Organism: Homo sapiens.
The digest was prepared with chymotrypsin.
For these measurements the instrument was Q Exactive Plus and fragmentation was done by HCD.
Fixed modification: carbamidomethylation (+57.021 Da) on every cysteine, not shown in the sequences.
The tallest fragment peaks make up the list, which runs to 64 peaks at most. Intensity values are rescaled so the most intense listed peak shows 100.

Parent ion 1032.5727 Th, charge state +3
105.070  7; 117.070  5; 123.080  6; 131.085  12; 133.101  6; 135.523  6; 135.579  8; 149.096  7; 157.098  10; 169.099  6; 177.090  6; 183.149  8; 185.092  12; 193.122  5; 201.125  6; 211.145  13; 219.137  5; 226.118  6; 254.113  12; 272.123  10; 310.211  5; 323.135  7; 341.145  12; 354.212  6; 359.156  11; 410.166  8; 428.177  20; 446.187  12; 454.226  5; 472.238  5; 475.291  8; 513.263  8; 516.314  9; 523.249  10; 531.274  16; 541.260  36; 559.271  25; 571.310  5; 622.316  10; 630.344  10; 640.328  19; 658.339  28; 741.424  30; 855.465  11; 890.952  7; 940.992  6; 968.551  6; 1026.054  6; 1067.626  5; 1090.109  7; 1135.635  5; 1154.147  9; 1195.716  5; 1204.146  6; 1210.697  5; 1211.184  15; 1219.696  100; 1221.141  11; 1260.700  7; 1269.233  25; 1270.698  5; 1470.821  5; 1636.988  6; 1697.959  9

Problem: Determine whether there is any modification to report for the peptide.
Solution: Nope.

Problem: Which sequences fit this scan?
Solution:
1. SPSSSIVPAFNTGTITQVIKVLNPQKQQL [0.99]

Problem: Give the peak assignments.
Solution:
m/z 157.10: a2
m/z 185.09: b2
m/z 226.12: internal PQ
m/z 254.11: b3-H2O
m/z 272.12: b3
m/z 310.21: internal IVP
m/z 341.15: b4-H2O
m/z 354.21: internal PQK
m/z 359.16: b4
m/z 428.18: b5-H2O
m/z 446.19: b5
m/z 472.24: internal PSSSI
m/z 516.31: y4
m/z 531.27: a6
m/z 541.26: b6-H2O
m/z 559.27: b6
m/z 571.31: internal PSSSIV
m/z 630.34: a7
m/z 640.33: b7-H2O
m/z 658.34: b7
m/z 741.42: y6
m/z 855.47: y7
m/z 968.55: y8
m/z 1067.63: y9
m/z 1135.64: y20^2
m/z 1195.72: y10
m/z 1210.70: y22-H2O^2
m/z 1211.18: y22-NH3^2
m/z 1219.70: y22^2
m/z 1260.70: y23-NH3^2
m/z 1269.23: y23^2
m/z 1636.99: y14

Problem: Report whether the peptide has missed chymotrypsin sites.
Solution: Yes: after F10 and L22 (2 in all).

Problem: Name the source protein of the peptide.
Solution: AP-1 complex subunit gamma-1 (AP1G1, O43747), residues 764 to 792.

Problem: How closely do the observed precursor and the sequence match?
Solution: The computed m/z is 1032.5748; the error is therefore -2.1 ppm.

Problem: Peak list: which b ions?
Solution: b2, b3, b4, b5, b6 and b7.